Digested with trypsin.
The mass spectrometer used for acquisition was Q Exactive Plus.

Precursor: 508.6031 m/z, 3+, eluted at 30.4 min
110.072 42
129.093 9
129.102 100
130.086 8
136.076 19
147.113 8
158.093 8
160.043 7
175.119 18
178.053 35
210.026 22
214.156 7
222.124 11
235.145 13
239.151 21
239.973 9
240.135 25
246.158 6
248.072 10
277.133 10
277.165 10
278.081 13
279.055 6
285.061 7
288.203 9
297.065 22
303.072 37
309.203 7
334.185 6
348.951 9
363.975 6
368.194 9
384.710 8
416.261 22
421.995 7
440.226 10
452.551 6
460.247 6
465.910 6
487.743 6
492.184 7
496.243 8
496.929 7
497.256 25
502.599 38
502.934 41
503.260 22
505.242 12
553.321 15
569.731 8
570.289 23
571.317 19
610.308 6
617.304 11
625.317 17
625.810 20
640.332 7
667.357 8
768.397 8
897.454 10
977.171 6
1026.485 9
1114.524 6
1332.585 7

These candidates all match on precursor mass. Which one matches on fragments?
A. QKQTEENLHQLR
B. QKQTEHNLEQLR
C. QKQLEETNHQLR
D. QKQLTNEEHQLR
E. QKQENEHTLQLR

Best fit: C

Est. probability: 0.99
Peaks accounted for:
* 175.119 = y_1
* 288.203 = y_2
* 416.261 = y_3
* 553.321 = y_4
* 277.165 = y_4 2+
* 667.357 = y_5
* 334.185 = y_5 2+
* 768.397 = y_6
* 384.710 = y_6 2+
* 897.454 = y_7
* 1026.485 = y_8
* 570.289 = y_9 2+
* 158.093 = y_1-NH3
* 440.226 = y_7-H2O 2+
* 505.242 = y_8-NH3 2+
* 625.317 = y_10-H2O 2+
* 625.810 = y_10-NH3 2+
* 239.151 = b_2-H2O
* 240.135 = b_2-NH3
* 368.194 = b_3-NH3
* 610.308 = b_5-NH3
* 502.599 = prec-H2O 3+
* 502.934 = prec-NH3 3+
* 110.072 = immonium H